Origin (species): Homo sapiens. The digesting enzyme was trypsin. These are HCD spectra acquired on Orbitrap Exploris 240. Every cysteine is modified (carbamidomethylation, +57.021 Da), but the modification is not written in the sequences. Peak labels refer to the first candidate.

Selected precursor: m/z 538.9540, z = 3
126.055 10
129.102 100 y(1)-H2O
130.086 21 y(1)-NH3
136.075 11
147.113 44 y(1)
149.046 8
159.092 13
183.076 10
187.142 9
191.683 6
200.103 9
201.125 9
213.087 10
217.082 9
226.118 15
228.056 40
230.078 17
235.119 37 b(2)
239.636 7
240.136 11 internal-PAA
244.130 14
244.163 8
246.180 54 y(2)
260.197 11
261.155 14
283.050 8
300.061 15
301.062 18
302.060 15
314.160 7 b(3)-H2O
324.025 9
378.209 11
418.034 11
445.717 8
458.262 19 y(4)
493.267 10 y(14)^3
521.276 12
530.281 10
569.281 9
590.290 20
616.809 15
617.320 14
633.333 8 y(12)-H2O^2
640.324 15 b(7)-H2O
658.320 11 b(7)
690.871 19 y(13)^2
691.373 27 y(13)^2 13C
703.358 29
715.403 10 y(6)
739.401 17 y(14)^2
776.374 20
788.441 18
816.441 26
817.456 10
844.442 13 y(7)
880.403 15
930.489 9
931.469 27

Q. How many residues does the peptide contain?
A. It has 15 residues.

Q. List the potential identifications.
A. {"HPPPAASLEEKPDVK": 0.99}